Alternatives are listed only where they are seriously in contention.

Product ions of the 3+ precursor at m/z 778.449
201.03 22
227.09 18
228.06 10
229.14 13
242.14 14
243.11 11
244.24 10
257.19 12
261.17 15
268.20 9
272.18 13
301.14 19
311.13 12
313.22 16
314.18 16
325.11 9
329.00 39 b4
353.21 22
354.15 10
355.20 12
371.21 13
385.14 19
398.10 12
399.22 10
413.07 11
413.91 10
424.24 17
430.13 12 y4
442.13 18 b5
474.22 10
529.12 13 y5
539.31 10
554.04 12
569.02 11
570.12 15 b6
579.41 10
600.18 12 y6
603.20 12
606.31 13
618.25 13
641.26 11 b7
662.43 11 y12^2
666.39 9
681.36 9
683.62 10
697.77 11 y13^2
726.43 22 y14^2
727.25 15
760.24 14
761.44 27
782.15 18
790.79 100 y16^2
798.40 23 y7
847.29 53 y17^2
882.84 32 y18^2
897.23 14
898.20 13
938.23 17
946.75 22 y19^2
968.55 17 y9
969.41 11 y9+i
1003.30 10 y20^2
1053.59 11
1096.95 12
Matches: {"GAAEIQAIGAGALNQAVK[Butyryl]AVAIAR": "65%"}

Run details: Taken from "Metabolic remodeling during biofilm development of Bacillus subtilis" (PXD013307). Source species: Bacillus subtilis subsp. subtilis NCIB 3610 = ATCC 6051 = DSM 10. Recorded for this sample: strain: NCIB 3610; material: pellicle biofilm cells; time: 32 h. Peptides were produced with trypsin as the protease. Fragmentation type: HCD. MS2 resolution: low (0.5 m/z tolerance).